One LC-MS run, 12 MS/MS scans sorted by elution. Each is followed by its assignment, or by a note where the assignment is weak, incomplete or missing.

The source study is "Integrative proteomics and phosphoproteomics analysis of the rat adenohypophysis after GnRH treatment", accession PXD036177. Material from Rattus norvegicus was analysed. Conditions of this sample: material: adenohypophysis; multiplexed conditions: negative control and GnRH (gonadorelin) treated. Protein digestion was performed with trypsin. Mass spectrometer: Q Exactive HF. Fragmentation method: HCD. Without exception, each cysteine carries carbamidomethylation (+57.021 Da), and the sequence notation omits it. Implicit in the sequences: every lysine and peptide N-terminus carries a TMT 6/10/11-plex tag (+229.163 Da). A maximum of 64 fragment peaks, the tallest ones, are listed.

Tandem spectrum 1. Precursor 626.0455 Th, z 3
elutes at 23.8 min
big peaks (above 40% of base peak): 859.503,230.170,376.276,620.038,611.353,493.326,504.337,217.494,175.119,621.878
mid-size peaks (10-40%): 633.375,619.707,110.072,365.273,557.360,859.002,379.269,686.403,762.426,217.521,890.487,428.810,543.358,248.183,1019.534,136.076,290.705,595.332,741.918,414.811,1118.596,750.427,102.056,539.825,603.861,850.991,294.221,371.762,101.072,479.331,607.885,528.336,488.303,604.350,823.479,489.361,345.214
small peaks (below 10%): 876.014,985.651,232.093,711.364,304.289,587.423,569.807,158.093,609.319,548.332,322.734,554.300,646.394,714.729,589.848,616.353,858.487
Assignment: KGIVEQEEQK picked at isotope +1, 0.99
Peaks accounted for: 101.07 Q immonium, 102.06 E immonium, 230.17 cleaved tag, 294.22 b1++, 322.73 b2++, 376.28 y1, 379.27 b3++, 428.81 b4++, 493.33 b5++, 504.34 y2, 557.36 b6++, 587.42 b1, 616.35 y3-NH3, 619.71 p-H2O+++, 620.04 p-NH3+++, 621.88 b7++, 633.38 y3, 686.40 b8++, 741.92 b9-NH3++, 750.43 b9++, 762.43 y4, 890.49 y5, 985.65 b5, 1019.53 y6, 1118.60 y7

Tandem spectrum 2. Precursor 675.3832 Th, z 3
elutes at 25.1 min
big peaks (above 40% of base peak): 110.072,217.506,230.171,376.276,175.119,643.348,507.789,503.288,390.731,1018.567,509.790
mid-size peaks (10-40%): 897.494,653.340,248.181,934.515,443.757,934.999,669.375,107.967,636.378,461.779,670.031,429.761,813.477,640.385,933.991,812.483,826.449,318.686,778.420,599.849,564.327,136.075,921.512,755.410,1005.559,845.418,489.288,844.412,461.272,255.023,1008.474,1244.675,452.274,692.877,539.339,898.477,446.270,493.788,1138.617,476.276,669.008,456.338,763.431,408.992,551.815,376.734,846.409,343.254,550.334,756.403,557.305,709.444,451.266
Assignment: ARPPEPQPPSTPAPPVR picked at isotope +1, 0.85
Peaks accounted for: 175.12 y1, 230.17 cleaved tag, 390.73 b5++, 451.27 y4-NH3, 503.29 b7++, 509.79 y10++, 539.34 y5, 551.82 b8++, 636.38 y6, 669.38 p-NH3+++, 763.43 b5-NH3, 778.42 b13++, 921.51 y9, 1005.56 b7, 1018.57 y10

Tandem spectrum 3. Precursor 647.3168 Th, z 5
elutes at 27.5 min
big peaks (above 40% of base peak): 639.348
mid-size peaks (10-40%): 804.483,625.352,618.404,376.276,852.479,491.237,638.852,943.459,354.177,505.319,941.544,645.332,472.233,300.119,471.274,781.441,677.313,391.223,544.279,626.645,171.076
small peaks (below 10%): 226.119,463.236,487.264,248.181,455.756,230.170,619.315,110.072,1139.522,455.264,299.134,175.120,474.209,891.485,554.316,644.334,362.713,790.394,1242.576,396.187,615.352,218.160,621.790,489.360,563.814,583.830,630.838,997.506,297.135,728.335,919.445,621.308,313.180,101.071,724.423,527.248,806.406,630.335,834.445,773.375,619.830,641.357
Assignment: GPP(ox)GAVGAP(ox)GPQGFQGPAGEP(ox)GEP(ox)GQTGPAGSR, 0.35
Peaks accounted for: 101.07 Q immonium, 175.12 y1, 226.12 int(GPA), 230.17 cleaved tag, 299.13 int(P(ox)GQ), 300.12 int(GEP(ox)), 354.18 int(QGPA), 396.19 int(P(ox)GPQ), 472.23 y10++, 487.26 y5, 544.28 y6, 554.32 b4, 621.79 y13++, 625.35 b5, 645.33 y7, 677.31 y14-H2O++, 724.42 b6, 781.44 b7, 852.48 b8, 943.46 y10, 1242.58 y13

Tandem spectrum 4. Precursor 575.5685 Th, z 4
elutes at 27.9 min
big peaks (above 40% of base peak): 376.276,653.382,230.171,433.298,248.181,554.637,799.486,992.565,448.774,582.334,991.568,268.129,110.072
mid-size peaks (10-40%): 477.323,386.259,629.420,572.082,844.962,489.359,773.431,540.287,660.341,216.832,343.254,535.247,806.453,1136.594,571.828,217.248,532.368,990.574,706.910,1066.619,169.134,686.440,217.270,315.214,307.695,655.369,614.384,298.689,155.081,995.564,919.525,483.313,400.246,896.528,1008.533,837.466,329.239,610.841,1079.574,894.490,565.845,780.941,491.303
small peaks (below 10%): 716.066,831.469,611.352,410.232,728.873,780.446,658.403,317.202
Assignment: VGPP(ox)GPSGNAGPP(ox)GPP(ox)GPVGK, 0.70
Peaks accounted for: 155.08 int(GP), 230.17 cleaved tag, 268.13 int(GPP(ox)), 315.21 y4++, 329.24 b1, 376.28 y1, 386.26 b2, 400.25 y6++, 433.30 y2, 448.77 y7++, 483.31 b3, 532.37 y3, 582.33 y10++, 610.84 y11++, 629.42 y4, 653.38 b5, 686.44 y5, 799.49 y6, 837.47 b7, 894.49 b8, 1008.53 b9, 1066.62 y9, 1079.57 b10, 1136.59 b11

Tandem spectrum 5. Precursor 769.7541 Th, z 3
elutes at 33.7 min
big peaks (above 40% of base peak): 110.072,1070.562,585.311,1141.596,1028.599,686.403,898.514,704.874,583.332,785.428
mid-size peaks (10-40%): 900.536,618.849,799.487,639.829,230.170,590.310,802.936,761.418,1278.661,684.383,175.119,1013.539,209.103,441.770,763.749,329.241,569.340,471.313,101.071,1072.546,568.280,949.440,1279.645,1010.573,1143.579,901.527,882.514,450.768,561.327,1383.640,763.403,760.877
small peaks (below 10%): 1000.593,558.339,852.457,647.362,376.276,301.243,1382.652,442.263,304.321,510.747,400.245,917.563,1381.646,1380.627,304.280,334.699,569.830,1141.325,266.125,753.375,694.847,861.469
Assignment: VAASQLTQHAGDLTVPAGGQR picked at isotope +1, 0.99
Peaks accounted for: 101.07 Q immonium, 110.07 H immonium, 175.12 y1, 209.10 int(HA), 230.17 cleaved tag, 266.13 int(QH), 301.24 a1, 329.24 b1, 471.31 b3, 558.34 b4, 568.28 y6-NH3, 583.33 b9++, 585.31 y6, 618.85 b10++, 639.83 y13++, 647.36 b11++, 684.38 y7, 686.40 b5, 704.87 b12++, 761.42 b13++, 763.75 p-NH3+++, 785.43 y8, 799.49 b6, 802.94 b14-H2O++, 861.47 b15++, 898.51 y9, 900.54 b7, 1010.57 b8-H2O, 1013.54 y10, 1028.60 b8, 1070.56 y11, 1141.60 y12, 1278.66 y13

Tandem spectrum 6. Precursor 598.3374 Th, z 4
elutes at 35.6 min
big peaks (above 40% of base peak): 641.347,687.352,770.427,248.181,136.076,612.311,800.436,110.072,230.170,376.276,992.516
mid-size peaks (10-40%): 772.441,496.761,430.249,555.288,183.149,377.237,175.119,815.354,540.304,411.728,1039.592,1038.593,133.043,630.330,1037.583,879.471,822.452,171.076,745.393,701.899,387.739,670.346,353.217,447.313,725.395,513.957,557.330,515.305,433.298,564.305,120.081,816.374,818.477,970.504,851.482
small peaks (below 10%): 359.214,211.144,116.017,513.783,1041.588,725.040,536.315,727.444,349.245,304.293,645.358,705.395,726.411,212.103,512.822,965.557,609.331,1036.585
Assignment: EAAEGLRMATNAAAQNAIK picked at isotope +2, 0.45
Peaks accounted for: 230.17 cleaved tag, 359.21 b1, 376.28 y1, 430.25 b2, 630.33 b4, 687.35 b5, 772.44 a6, 800.44 b6, 851.48 y14++

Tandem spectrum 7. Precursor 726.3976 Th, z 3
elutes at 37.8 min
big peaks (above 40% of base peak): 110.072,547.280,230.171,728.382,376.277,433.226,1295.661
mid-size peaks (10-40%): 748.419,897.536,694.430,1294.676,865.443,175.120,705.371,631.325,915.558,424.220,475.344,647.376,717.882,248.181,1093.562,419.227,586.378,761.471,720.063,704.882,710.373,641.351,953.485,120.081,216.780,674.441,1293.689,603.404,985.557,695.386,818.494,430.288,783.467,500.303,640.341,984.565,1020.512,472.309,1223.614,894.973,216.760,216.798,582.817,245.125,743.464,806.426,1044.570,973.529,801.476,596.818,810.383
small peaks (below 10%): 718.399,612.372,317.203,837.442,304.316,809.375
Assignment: no reliable match

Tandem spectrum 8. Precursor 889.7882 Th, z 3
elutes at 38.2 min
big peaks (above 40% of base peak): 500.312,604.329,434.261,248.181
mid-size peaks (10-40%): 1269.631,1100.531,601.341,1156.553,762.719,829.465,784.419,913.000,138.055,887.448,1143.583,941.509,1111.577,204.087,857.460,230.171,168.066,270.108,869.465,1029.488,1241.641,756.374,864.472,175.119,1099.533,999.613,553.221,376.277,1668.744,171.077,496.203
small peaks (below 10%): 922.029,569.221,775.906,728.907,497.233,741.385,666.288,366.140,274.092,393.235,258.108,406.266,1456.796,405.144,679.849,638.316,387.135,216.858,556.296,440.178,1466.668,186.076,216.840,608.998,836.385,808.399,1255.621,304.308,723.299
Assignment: YYAELCAPPGN(deam)SDPEQLKR, 0.95
Peaks accounted for: 175.12 y1, 230.17 cleaved tag, 270.11 int(PGN(deam)), 393.24 b1, 500.31 y6++, 556.30 b2, 569.22 int(PPGN(deam)SD), 601.34 y8++, 756.37 b4, 775.91 y12-NH3++, 784.42 y12++, 869.47 b5, 999.61 y6, 1029.49 b6, 1100.53 b7, 1466.67 b11, 1668.74 b13

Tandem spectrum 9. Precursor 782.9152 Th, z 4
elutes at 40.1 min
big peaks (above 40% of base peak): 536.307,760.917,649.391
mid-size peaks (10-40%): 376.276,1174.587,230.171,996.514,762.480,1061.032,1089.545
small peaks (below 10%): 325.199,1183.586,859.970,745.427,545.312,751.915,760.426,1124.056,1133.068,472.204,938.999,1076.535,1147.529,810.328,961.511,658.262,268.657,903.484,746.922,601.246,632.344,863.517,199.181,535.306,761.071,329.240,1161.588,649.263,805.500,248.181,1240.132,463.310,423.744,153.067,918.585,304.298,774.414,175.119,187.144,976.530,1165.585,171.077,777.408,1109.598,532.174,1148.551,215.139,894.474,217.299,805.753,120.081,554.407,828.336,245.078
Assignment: VTDSLTDDSKPTSADEGSTLICK picked at isotope +1, 0.99
Peaks accounted for: 187.14 int(LT-CO), 215.14 int(LT), 230.17 cleaved tag, 245.08 int(DE), 268.66 y2++, 325.20 y3++, 329.24 b1, 376.28 y1, 423.74 y5-NH3++, 472.20 int(PTSAD), 536.31 y2, 545.31 b3, 601.25 int(PTSADE), 632.34 b4, 649.39 y3, 745.43 b5, 751.92 b10-H2O++, 760.92 b10++, 762.48 y4, 859.97 b12++, 863.52 y5, 894.47 b13-H2O++, 903.48 b13++, 939.00 b14++, 961.51 b7, 996.51 b15++, 1061.03 b16++, 1076.54 b8, 1089.55 b17++, 1124.06 b18-H2O++, 1133.07 b18++, 1174.59 b19-H2O++, 1183.59 b19++, 1240.13 b20++

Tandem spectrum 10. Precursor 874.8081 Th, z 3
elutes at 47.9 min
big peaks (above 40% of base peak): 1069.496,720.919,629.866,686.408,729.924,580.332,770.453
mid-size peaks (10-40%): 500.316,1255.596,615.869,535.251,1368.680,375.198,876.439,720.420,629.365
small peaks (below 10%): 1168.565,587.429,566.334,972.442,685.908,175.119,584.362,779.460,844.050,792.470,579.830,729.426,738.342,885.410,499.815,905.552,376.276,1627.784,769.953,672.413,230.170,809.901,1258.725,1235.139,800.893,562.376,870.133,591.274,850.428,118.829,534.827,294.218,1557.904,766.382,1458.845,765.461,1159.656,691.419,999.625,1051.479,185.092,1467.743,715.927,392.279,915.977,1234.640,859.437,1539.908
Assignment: REEEEFNTGPLSVLTQ(deam)SVK, 0.80
Peaks accounted for: 230.17 cleaved tag, 376.28 y1, 562.38 y3, 691.42 y4, 766.38 b11++, 792.47 y5, 800.89 b12-H2O++, 809.90 b12++, 850.43 b13-H2O++, 859.44 b13++, 885.41 b5-NH3, 905.55 y6, 915.98 b14++

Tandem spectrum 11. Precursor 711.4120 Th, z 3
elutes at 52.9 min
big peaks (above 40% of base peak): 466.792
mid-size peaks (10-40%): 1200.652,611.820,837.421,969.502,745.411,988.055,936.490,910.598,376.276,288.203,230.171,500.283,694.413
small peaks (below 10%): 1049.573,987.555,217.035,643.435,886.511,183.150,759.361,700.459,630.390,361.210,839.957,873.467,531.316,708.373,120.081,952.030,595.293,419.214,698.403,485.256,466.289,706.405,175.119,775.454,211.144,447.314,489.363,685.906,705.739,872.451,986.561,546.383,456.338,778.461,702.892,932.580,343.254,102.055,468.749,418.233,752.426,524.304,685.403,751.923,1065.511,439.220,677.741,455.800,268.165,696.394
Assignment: MGLVDQLVDPLGPGIK plus a sodium ion in place of a proton (+21.982 Da), site not determined, 0.90
Peaks accounted for: 230.17 cleaved tag, 268.17 int(PLG), 361.21 b1, 376.28 y1, 418.23 b2, 455.80 y7++, 489.36 y2, 524.30 y8++, 531.32 b3, 546.38 y3, 630.39 b4, 643.44 y4, 685.40 y11-H2O++, 685.91 y11-NH3++, 694.41 y11++, 700.46 y5, 705.74 p-NH3+++, 745.41 b5, 751.92 y12++, 752.43 y12++ isotope, 873.47 b6, 886.51 y15++, 910.60 y7, 986.56 b7

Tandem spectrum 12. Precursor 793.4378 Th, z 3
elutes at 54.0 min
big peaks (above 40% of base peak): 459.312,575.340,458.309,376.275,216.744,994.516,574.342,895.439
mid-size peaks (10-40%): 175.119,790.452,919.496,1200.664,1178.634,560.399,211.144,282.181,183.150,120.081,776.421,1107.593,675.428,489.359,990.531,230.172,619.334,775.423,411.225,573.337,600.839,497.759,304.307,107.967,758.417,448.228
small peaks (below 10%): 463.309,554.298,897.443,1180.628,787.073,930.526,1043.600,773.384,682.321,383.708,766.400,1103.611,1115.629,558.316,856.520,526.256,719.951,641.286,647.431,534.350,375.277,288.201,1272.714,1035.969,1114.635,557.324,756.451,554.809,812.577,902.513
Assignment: EM(ox)IFEVLAPLAEN(deam)DAIK, 0.99
Peaks accounted for: 120.08 F immonium, 230.17 cleaved tag, 282.18 int(LAP), 376.28 y1, 411.23 int(PLAE), 489.36 y2, 560.40 y3, 600.84 y9++, 619.33 b3, 675.43 y4, 766.40 b4, 790.45 y5, 895.44 b5, 919.50 y6, 990.53 y7, 994.52 b6, 1043.60 b7-CH4SO, 1103.61 y8, 1107.59 b7, 1114.64 b8-CH4SO, 1115.63 b8-CH4SO isotope, 1178.63 b8, 1200.66 y9